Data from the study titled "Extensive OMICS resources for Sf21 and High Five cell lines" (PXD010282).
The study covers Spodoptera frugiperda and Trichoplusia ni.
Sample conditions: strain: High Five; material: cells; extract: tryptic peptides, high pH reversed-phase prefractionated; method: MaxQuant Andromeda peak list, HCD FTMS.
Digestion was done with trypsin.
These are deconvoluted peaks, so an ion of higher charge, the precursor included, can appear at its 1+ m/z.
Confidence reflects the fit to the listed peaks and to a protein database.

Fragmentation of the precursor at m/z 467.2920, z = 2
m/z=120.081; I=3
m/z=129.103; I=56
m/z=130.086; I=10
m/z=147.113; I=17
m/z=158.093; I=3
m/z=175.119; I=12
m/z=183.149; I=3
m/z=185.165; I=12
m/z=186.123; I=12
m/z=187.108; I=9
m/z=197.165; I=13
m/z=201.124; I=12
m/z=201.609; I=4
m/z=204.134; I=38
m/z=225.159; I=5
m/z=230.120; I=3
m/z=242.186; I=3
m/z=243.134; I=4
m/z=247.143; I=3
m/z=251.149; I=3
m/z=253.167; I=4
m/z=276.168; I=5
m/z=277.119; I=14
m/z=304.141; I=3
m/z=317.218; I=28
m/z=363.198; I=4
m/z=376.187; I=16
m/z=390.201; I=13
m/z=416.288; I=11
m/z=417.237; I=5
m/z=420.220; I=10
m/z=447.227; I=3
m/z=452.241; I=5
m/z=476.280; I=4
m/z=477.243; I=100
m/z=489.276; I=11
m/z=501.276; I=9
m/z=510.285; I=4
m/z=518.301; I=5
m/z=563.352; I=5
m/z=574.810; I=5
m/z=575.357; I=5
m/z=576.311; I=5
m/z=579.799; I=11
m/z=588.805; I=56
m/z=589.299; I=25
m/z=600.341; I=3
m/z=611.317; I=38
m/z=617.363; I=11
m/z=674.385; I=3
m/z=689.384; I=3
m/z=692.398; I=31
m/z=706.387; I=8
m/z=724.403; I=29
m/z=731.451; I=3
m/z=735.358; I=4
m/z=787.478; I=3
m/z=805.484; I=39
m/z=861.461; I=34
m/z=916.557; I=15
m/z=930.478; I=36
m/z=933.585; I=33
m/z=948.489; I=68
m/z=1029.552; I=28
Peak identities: 147.113: y1+ +K, 204.134: y2+ +G, 317.218: y3+ +I, 416.288: y4+ +V, 563.352: y5+ +F, 692.398: y6+ +E, 805.484: y7+ +L, 242.186: b2+ +KL, 518.301: b4+ +EF, 617.363: b5+ +V, 787.478: b7+ +IG, 129.103: y1-H2O+, 130.086: y1-NH3+, 186.123: y2-H2O+, 187.108: y2-NH3+, 674.385: y6-H2O+, 225.159: b2-NH3+, 501.276: b4-NH3+, 600.341: b5-NH3+, 376.187: int EFV, 390.201: int LEF, 120.081: F immonium
Best match: KLEFVIGK, probability 99%
Molecular formula: C45H76N10O11
Precursor error: -0.1 ppm
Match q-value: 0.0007
Measured neutral mass: 932.569 Da
Order not fixed by the main ion series: none